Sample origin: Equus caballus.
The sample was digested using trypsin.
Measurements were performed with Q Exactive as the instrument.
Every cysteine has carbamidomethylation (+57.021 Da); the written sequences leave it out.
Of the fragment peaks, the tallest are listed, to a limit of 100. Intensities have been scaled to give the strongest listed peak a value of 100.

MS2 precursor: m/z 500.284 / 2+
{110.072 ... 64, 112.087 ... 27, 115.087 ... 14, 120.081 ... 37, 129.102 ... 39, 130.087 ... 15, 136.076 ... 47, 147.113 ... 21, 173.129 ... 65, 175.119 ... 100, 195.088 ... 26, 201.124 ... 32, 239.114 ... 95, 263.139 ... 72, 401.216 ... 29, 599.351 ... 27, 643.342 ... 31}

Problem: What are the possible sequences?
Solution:
  SLRELPER	0.95

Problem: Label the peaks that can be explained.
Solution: 175.119 y1, 173.129 a2, 201.124 b2, 643.342 y5, 401.216 y3, 599.351 b5, 112.087 R-NH3 immonium